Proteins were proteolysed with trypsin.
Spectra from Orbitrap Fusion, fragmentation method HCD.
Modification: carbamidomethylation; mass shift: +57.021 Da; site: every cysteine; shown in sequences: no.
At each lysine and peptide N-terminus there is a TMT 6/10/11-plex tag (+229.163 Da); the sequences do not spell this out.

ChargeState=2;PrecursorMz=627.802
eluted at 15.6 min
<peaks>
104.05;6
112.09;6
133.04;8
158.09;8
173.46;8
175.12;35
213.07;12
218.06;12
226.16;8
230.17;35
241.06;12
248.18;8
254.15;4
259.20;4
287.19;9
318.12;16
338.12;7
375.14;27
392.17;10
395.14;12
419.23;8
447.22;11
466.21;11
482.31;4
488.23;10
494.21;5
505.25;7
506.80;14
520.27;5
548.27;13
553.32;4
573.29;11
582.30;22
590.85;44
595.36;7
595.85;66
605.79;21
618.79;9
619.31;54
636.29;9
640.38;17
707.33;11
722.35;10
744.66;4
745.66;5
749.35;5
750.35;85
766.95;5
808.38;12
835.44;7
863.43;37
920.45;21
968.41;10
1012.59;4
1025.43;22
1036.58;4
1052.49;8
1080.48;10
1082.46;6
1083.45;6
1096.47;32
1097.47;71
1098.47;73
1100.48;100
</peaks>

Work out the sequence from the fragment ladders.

The 2+ precursor ion, m/z 627.802, has neutral mass 1253.589 Da.

The y ions, taken from the C-terminus, build up from water plus a proton (19.018):
y1 175.12: +156.10 = R
y3 392.17: +217.05 = a gap, perhaps C(+57.02) + G
y4 505.25: +113.08 = L/I
y5 636.29: +131.04 = M
y6 707.33: +71.04 = A
y7 808.38: +101.05 = T
y8 968.41: +160.03 = C(+57.02)
What is left from the last y ion to MH+: 286.19 = G with the terminal +229.16

Starting from a proton (1.007), the b series reads from the N-terminus:
b1 287.19: +286.18 = G with the terminal +229.16
b2 447.22: +160.03 = C(+57.02)
b3 548.27: +101.05 = T
b4 619.31: +71.04 = A
b5 750.35: +131.04 = M
b6 863.43: +113.08 = L/I
b7 920.45: +57.02 = G
b8 1080.48: +160.03 = C(+57.02)
MH+ less water exceeds the last b ion by 156.11, corresponding to R

Peptide: GCTAMIGCR | calculated mass: 1253.588 Da. Note that the steps do not separate L from I.

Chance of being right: 0.99
Marked peaks: y1 at 175.12 | y3 at 392.17 | y4 at 505.25 | y5 at 636.29 | y6 at 707.33 | y7 at 808.38 | y8 at 968.41 | b1 at 287.19 | b2 at 447.22 | b3 at 548.27 | b4 at 619.31 | b5 at 750.35 | b6 at 863.43 | b7 at 920.45 | b8 at 1080.48 | y1-NH3 at 158.09 | y2-NH3 at 318.12 | y3-NH3 at 375.14 | y4-NH3 at 488.23 | a1 at 259.20 | a2 at 419.23 | a3 at 520.27 | a5 at 722.35 | a6 at 835.44 | a8 at 1052.49 | prec-H2O++ at 618.79 | M immonium at 104.05 | R-NH3 immonium at 112.09 | C(cam) immonium at 133.04 | whole tag at 230.17